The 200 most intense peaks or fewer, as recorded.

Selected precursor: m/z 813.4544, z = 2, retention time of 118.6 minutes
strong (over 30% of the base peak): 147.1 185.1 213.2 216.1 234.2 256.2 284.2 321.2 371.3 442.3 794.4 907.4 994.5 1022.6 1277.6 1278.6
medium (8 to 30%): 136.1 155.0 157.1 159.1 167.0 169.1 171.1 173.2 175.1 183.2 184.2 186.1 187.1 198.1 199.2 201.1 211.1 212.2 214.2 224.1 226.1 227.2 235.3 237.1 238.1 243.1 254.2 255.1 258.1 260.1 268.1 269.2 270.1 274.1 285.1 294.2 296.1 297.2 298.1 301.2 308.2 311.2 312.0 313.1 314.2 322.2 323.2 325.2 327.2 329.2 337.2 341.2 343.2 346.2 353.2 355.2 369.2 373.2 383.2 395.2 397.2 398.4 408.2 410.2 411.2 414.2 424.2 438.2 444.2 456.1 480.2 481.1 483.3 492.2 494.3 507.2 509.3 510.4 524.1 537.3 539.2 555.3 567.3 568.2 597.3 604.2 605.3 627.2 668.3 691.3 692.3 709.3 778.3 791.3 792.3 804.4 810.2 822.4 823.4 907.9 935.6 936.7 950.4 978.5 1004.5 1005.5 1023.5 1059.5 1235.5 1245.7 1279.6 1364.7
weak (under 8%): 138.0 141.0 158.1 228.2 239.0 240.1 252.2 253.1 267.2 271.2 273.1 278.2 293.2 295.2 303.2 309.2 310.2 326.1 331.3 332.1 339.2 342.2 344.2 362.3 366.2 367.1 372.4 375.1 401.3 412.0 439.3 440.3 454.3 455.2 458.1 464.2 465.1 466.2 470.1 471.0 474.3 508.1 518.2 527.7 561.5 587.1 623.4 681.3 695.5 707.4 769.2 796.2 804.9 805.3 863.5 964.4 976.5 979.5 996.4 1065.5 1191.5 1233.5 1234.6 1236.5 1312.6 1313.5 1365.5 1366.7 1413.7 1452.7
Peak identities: 147.1: y1; 159.1: imm. W; 185.1: a2; 213.2: b2; 216.1: y2-H2O; 234.2: y2; 296.1: b3-H2O; 303.2: y3-H2O; 314.2: b3; 321.2: y3; 507.2: y4; 567.3: b5; 568.2: b5 isotope; 604.2: y5; 605.3: y5 isotope; 691.3: y6; 692.3: y6 isotope; 707.4: y13²⁺; 822.4: b8; 823.4: b8 isotope; 935.6: b9; 936.7: b9 isotope; 1005.5: b10-NH3; 1022.6: b10; 1023.5: b10 isotope; 1413.7: y13
Top candidate: LVTPRPGTISPWSSK (very strong)
Molecular formula: C74H120N20O21
Calculated mass: 1624.8937 Da
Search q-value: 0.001
Protein: Phosphoribosylformylglycinamidine synthase (purL, Q8XA46)
Measured neutral mass: 1624.894 Da

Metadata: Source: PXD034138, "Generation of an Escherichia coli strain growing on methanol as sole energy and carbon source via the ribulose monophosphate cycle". Species sampled: Escherichia coli. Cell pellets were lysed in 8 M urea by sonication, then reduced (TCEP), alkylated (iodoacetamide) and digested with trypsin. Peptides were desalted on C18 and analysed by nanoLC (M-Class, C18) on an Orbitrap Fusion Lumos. Sample details: material: cells. The enzyme used for digestion was trypsin. What were the spectra measured on? Orbitrap Fusion Lumos. Expect fragment mass errors of up to 0.5 m/z.